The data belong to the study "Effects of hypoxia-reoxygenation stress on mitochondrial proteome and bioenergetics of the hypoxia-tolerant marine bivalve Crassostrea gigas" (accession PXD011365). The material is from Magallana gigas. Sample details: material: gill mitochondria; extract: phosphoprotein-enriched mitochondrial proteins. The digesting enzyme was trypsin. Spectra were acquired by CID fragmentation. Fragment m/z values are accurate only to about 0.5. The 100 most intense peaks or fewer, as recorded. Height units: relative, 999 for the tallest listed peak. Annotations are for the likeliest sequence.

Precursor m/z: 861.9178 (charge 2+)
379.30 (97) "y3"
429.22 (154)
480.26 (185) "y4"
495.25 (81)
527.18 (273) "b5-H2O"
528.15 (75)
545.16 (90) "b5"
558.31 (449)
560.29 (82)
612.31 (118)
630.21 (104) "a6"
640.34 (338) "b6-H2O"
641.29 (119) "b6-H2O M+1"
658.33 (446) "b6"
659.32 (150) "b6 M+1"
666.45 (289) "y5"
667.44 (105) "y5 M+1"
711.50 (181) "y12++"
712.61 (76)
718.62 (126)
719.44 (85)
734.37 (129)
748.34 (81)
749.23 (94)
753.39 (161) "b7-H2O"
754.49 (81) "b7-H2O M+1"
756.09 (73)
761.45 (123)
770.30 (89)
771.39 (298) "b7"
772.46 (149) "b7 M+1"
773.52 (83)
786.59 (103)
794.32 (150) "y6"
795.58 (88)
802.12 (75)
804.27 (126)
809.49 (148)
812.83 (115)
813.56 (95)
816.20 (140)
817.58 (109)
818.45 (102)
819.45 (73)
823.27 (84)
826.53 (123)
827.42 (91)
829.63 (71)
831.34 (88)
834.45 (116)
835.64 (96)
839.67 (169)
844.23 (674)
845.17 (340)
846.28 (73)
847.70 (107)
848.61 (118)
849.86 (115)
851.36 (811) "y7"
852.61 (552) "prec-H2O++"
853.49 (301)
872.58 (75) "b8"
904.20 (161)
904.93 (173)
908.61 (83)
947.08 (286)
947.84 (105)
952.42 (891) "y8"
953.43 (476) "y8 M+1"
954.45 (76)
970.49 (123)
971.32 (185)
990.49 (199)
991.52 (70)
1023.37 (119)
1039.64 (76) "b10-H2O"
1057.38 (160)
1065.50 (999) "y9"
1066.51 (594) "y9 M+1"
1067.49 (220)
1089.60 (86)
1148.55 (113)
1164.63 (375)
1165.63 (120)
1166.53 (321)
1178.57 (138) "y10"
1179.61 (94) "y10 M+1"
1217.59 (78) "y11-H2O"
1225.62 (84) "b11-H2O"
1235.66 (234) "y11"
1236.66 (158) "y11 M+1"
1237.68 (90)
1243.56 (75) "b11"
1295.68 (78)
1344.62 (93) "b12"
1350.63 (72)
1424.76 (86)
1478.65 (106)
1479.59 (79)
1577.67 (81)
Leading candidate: EGDWGIITGQWTGFR (almost certain, 99%)
Mass error: +2.8 ppm
Share of listed intensity explained: 48%
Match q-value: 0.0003
Precursor neutral mass: 1721.821 Da
Stretches of unproven order: E1-D3, G13-R15